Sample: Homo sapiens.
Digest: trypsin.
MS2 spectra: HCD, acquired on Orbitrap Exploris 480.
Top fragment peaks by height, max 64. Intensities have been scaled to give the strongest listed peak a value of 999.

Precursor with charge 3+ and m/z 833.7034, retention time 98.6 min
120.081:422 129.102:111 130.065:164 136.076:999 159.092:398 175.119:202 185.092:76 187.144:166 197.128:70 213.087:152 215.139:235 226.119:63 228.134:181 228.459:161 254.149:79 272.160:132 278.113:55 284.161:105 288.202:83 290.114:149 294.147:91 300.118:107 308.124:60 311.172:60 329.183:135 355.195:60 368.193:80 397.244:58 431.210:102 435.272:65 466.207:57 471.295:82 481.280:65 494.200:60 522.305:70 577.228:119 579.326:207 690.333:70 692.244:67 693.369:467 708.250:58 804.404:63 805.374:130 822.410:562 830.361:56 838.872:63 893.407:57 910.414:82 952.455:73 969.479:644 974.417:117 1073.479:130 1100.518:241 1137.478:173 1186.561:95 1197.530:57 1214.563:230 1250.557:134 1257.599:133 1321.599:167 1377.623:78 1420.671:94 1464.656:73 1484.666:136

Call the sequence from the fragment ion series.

In neutral form, the 3+ precursor at m/z 833.7034 has a mass of 2498.088 Da.

y ladder, starting at 19.018 for water plus a proton, read from the C-terminus:
y1 175.119: +156.101 = R
y2 288.202: +113.083 = L/I
y3 435.272: +147.070 = F
y4 522.305: +87.033 = S
y5 579.326: +57.021 = G
y6 693.369: +114.043 = N
y7 822.410: +129.041 = E
y8 969.479: +147.069 = F
y9 1100.518: +131.039 = M
y10 1214.563: +114.045 = N
y11 1377.623: +163.060 = Y
y12 1464.656: +87.033 = S
Gap between the last y ion and the whole peptide (MH+): 1034.44 = a gap, not read here

b fragments, read from the N-terminus, starting with one proton (1.007):
b? 308.124: +307.117 = a gap, not read here
b? 494.200: +186.076 = W

Given the precursor mass, the b ion at 494.200 and the y ion at 1464.656 break bonds that are 541.25 apart: a gap, not read here

Putting the steps together: (307.117 Da)W(541.25 Da)SYNMFENGSFLR. This is not a full sequence. Leu and Ile weigh the same, so both are written L.

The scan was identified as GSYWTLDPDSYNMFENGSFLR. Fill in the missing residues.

GSY weighs 307.117, for the gap of 307.117.
TLDPD weighs 541.238, for the gap of 541.25.
The whole peptide comes to 2498.085 Da, against 2498.088 measured.

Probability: 0.99
What each peak is: 136.08: Imm-Y, 969.48: y8, 822.41: y7, 693.37: y6, 120.08: Imm-F, 159.09: Imm-W, 1100.52: y9, 215.14: internal TL, 1214.56: y10, 579.33: y5, 175.12: y1, 187.14: internal TL-28, 213.09: internal DP, 290.11: b3-18, 577.23: internal PDSYN, 300.12: internal PDS, 288.20: y2, 1377.62: y11, 185.09: internal DP-28, 952.46: y8-17, 1464.66: y12, 197.13: internal TL-18, 522.31: y4, 435.27: y3, 838.87: y14^2+, 804.40: y7-18, 308.12: b3, 494.20: b4, 1197.53: y10-17, 466.21: a4, 830.36: y14-17^2+, 278.11: internal YN
Looks chimeric with: GGLTGLTLTSLYALYNNWEHM[Oxidation]K (3+), giving 228.13: b3, 294.15: y2, 329.18: b4, 431.21: y3, 974.42: y7, 1137.48: y8, 1250.56: y9, 1321.60: y10, 1484.67: y11